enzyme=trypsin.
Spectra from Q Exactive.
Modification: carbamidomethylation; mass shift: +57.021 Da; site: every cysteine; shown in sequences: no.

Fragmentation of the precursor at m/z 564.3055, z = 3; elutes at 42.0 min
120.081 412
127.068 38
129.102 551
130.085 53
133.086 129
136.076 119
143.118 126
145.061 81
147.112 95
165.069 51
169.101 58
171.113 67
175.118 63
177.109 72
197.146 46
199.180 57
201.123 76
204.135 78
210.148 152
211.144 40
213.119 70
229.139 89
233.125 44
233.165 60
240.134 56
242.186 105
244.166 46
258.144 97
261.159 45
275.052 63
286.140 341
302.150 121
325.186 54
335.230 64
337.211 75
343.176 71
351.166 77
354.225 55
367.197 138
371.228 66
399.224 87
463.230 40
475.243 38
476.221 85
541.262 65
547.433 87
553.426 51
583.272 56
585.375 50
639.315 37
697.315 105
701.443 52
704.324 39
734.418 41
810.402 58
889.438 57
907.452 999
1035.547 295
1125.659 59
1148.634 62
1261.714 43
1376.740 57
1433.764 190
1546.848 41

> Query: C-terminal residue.
It is lysine (K).

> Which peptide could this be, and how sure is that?
- SGLGDILKPLNSEYGK (confidence 0.99)

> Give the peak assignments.
m/z 907.452: y8
m/z 129.102: y1-H2O
m/z 286.140: int LGD
m/z 1035.547: y9
m/z 1433.764: y13
m/z 367.197: y3
m/z 136.076: Y immonium
m/z 697.315: y6
m/z 258.144: b3
m/z 147.112: y1
m/z 399.224: int LGDI
m/z 145.061: b2
m/z 204.135: y2
m/z 541.262: int PLNSE
m/z 1148.634: y10
m/z 810.402: y7
m/z 889.438: y8-H2O
m/z 1376.740: y12
m/z 583.272: y5
m/z 240.134: b3-H2O
m/z 325.186: int PLN
m/z 130.085: y1-NH3
m/z 1261.714: y11
m/z 1546.848: y14
m/z 704.324: int PLNSEY

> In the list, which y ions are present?
y1, y2, y3, y5, y6, y7, y8, y9, y10, y11, y12, y13 and y14.